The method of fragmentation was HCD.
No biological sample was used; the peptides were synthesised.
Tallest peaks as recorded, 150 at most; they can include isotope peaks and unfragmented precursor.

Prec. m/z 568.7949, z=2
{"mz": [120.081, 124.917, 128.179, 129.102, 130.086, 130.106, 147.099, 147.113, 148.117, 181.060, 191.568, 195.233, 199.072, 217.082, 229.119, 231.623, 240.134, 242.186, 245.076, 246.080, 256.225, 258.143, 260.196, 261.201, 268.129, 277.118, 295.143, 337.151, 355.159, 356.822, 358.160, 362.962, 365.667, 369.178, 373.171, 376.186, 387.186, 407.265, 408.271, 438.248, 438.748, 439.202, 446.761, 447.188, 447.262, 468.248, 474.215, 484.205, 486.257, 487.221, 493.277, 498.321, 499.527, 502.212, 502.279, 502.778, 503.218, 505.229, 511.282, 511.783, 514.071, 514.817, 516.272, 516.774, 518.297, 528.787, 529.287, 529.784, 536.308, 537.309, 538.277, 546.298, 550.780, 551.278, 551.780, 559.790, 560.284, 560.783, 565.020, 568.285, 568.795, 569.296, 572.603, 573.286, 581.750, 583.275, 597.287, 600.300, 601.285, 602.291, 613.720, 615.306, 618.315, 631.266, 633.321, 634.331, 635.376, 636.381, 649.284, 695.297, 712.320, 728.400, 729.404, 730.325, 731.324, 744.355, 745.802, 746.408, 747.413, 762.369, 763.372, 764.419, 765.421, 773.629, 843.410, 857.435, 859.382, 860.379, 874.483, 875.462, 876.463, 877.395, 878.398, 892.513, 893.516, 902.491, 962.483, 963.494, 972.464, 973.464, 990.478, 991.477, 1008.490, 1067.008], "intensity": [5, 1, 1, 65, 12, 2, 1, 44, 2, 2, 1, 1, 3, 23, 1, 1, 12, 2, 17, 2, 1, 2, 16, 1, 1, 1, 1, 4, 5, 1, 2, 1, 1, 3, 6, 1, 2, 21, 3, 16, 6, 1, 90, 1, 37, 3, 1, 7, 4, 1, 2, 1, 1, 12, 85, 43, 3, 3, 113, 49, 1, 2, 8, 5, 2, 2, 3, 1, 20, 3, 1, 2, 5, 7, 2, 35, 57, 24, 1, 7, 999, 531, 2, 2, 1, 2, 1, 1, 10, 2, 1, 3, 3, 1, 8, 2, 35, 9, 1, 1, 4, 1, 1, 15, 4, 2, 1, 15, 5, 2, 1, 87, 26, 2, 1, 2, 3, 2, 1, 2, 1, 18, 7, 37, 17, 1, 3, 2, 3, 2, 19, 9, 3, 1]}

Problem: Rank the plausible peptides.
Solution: {"DEKEVEFLK": "99%"}

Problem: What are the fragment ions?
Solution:
568.795	prec++
569.296	prec++ iso1
511.282	y8++
446.761	y7++
764.419	y6
502.279	y8-H2O++
129.102	y1-H2O
560.284	prec-NH3++
511.783	y8++ iso1
147.113	y1
502.778	y8-H2O++ iso1
892.513	y7
447.262	y7++ iso1
635.376	y5
559.790	prec-H2O++
765.421	y6 iso1
560.783	prec-NH3++ iso1
217.082	a2
407.265	y3
536.308	y4
990.478	b8
877.395	b7
245.076	b2
893.516	y7 iso1
438.248	y7-NH3++
260.196	y2
746.408	y6-H2O
730.325	b6
130.086	y1-NH3
502.212	b4
240.134	int. EK-H2O
601.285	b5
636.381	y5 iso1
991.477	b8 iso1
878.398	b7 iso1
484.205	b4-H2O
438.748	y7-NH3++ iso1
373.171	b3
747.413	y6-H2O iso1
355.159	b3-H2O
120.081	immonium F
731.324	b6 iso1
712.320	b6-H2O
486.257	int. EKEV
537.309	y4 iso1
859.382	b7-H2O
972.464	b8-H2O
369.178	int. EKE-H2O
503.218	b4 iso1
962.483	a8
408.271	y3 iso1
505.229	int. EVEF
583.275	b5-H2O
963.494	a8 iso1
387.186	int. EKE
130.106	y1-H2O iso1
258.143	int. EK
518.297	y4-H2O
573.286	a5
860.379	b7-H2O iso1
358.160	int. EVE
973.464	b8-H2O iso1
246.080	b2 iso1
148.117	y1 iso1
242.186	y2-H2O
602.291	b5 iso1
376.186	int. VEF
439.202	b7++
277.118	int. EF
261.201	y2 iso1
365.667	b6++
229.119	int. EV

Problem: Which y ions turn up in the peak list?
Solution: y1, y2, y3, y4, y5, y6, y7 and y8.